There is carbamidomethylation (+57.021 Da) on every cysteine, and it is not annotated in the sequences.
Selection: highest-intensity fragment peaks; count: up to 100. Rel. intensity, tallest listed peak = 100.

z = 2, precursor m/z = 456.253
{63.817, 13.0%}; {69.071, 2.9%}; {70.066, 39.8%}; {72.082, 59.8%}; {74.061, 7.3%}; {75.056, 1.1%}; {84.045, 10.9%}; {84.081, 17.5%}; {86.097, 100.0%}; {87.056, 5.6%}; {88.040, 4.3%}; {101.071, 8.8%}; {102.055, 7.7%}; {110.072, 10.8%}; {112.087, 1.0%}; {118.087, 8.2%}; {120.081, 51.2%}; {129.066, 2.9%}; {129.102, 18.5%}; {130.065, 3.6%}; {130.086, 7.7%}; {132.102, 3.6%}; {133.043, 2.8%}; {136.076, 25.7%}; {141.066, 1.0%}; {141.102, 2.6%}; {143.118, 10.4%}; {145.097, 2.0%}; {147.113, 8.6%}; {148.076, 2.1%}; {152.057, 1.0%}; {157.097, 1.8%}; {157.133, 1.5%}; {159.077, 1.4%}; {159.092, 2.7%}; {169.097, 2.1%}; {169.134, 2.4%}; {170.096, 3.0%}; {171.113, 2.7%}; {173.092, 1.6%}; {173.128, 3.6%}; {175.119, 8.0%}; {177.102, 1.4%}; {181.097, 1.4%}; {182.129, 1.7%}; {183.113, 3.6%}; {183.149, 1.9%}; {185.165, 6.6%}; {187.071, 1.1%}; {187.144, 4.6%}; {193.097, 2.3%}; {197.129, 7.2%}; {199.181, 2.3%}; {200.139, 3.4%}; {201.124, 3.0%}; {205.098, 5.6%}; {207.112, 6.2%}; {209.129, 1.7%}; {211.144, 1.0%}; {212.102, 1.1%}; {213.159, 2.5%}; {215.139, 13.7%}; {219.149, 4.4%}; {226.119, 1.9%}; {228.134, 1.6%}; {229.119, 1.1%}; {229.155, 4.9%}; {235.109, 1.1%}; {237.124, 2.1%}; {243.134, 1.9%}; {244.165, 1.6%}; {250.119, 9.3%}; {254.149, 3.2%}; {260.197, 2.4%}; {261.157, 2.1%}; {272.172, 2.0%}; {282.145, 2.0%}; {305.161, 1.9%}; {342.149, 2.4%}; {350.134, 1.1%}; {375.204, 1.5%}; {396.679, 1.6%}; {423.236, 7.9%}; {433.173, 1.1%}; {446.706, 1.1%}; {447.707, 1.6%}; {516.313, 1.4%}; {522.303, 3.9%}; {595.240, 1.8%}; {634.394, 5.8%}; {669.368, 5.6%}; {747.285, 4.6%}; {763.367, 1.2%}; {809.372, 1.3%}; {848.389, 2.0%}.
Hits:
1. EIFVTFR (confidence 80%)
Peak labels:
- 175.12: y1 +R
- 423.24: y3 +TF
- 522.30: y4 +V
- 669.37: y5 +F
- 243.13: b2 +EI
- 305.16: y2-NH3
- 102.06: a1
- 215.14: a2
- 173.13: internal VT-CO
- 183.11: internal VT-H2O
- 201.12: internal VT
- 261.16: internal IF
- 72.08: imm. V
- 74.06: imm. T
- 84.05: imm. E-H2O
- 86.10: imm. L/I
- 112.09: imm. R-NH3
- 120.08: imm. F

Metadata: The sample derives from Mus musculus. The sample: strain: NOD; material: pancreatic islets. Proteins were subjected to digestion with trypsin. Instrument: timsTOF. Peaks come from MaxQuant's processed lists, in which most multiply charged fragments are given as 1+.